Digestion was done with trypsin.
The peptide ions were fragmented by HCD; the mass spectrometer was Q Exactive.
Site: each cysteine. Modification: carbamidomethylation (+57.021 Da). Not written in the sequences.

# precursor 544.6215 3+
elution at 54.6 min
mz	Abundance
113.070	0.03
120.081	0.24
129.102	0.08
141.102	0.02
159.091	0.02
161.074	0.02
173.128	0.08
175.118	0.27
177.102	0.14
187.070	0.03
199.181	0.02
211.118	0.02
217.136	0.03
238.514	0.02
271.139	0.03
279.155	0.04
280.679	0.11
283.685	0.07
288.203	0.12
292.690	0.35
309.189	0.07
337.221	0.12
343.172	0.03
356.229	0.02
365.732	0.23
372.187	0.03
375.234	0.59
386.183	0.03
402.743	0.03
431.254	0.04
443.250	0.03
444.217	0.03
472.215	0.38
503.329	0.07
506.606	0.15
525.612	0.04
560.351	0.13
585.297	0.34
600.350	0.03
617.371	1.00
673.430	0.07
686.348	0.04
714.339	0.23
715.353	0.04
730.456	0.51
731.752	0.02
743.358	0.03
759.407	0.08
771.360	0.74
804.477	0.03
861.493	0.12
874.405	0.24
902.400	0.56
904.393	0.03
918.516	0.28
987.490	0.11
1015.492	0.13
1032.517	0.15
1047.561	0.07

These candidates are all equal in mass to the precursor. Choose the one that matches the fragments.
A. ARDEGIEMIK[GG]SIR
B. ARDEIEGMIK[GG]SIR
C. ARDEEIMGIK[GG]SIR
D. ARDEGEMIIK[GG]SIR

B; ARDEIEGMIK[GG]SIR. b and y ions matched: 15 for A, 19 for B, 13 for C and 11 for D.

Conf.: 99%
Explained peaks:
- y1, 175.12
- internal-EG, 187.07
- b2-17, 211.12
- y2, 288.20
- y4^2, 309.19
- b3, 343.17
- internal-IK[GG], 356.23
- y5^2, 365.73
- y3, 375.23
- b7^2, 386.18
- y6^2, 431.25
- a4, 444.22
- b4, 472.22
- b5, 585.30
- y4-17, 600.35
- y4, 617.37
- a6, 686.35
- b6, 714.34
- y5, 730.46
- b7, 771.36
- y6, 861.49
- a8, 874.41
- b8, 902.40
- y7, 918.52
- a9, 987.49
- b9, 1015.49
- y8, 1047.56